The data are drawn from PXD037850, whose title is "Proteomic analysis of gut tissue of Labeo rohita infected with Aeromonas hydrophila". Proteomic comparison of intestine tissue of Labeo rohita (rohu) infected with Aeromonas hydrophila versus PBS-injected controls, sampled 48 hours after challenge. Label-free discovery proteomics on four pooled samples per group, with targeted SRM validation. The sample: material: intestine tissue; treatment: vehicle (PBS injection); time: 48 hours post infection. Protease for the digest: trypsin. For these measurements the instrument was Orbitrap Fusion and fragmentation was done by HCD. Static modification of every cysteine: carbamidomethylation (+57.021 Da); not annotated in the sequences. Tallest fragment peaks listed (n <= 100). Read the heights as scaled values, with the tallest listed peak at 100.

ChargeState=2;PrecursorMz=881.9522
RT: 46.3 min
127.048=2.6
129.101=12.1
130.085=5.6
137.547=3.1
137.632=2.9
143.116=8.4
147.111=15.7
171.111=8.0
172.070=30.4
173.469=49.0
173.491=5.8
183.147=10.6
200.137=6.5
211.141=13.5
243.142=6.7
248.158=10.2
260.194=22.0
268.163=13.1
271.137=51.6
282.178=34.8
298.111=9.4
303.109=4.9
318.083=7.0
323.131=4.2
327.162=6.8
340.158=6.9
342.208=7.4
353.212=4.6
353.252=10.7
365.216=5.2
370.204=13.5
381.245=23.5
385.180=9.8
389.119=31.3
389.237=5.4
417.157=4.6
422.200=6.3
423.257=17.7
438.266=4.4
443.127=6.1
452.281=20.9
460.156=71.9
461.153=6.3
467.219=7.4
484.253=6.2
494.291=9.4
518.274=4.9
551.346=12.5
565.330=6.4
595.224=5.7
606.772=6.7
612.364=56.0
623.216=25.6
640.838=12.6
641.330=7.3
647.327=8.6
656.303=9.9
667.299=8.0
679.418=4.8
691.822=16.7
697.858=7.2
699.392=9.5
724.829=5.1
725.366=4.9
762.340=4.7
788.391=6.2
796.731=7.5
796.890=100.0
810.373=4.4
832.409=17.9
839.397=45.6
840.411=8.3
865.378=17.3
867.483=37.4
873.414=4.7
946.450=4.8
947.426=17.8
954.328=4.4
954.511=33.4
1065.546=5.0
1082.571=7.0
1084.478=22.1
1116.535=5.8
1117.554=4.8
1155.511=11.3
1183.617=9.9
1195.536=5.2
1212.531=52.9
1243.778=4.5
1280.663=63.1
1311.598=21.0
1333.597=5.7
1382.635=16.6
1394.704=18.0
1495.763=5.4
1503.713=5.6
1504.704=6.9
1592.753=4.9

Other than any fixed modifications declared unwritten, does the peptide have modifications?
Modifications to report: none.

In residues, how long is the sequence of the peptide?
17 residues.

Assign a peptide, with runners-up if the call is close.
VAPLAVGAHNADEEELK
Confidence: very high, 99%
Could also be: none

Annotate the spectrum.
147.111 y1 +K, 260.194 y2 +L, 389.237 y3 +E, 518.274 y4 +E, 647.327 y5 +E, 762.340 y6 +D, 947.426 y8 +NA, 1084.478 y9 +H, 1155.511 y10 +A, 1212.531 y11 +G, 606.772 y11^2, 1311.598 y12 +V, 656.303 y12^2, 1382.635 y13 +A, 691.822 y13^2, 1592.753 y15 +PL, 796.890 y15^2, 832.409 y16^2 +A, 171.111 b2 +VA, 268.163 b3 +P, 381.245 b4 +L, 452.281 b5 +A, 551.346 b6 +V, 129.101 y1-H2O, 130.085 y1-NH3, 143.116 a2, 353.252 a4, 282.178 internal-APL, 353.212 internal-APLA, 438.266 internal-PLAVG

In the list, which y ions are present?
y1, y2, y3, y4, y5, y6, y8, y9, y10, y11, y12, y13, y15 and y16.

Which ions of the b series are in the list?
b2, b3, b4, b5 and b6.

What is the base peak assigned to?
m/z 796.890 = y15^2; the last 15 residues (PLAVGAHNADEEELK), charge 2+.